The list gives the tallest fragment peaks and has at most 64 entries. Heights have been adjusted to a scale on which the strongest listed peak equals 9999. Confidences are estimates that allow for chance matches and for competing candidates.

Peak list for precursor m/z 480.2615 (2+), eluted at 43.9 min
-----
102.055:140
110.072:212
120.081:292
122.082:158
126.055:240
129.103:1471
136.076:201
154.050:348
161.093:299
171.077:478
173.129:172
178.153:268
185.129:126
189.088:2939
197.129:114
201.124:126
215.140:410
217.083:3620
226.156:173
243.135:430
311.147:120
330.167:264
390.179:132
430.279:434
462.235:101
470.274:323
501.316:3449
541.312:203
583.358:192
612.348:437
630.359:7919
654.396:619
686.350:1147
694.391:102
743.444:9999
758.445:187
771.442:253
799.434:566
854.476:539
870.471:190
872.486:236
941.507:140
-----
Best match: SEIEARIAA - 99%
Mods: none
Share of listed intensity explained: 85%
Bonds covered: 8 of 8
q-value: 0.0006
Source protein: Mitogen-activated protein kinase kinase kinase 7 (MAP3K7, O43318)
Taxon: Homo sapiens
Measured neutral mass: 958.508 Da
Order not fixed by the main ion series: none
Marked peaks:
102.055  imm. E
161.093  y2
185.129  IA internal
189.088  a2
215.140  EI-CO internal
217.083  b2
243.135  EI internal
330.167  b3
430.279  y4
470.274  IEAR internal
501.316  y5
612.348  y6-H2O
630.359  y6
686.350  b6
743.444  y7
771.442  a7
799.434  b7
854.476  y8-H2O
870.471  b8
872.486  y8

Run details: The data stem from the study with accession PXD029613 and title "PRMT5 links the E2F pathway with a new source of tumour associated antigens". Origin (species): Homo sapiens. Immunopeptidomics of HLA class I peptides from HCT116 colon cancer cells treated with the PRMT5 inhibitor T1-44 or DMSO vehicle. The aim is to find retained-intron-derived peptides presented on MHC class I after PRMT5 inhibition. Sample conditions: strain: HCT116; material: colon cancer cells. The peptides went into the measurement without being digested by a protease. Acquisition was done on Orbitrap Fusion Lumos.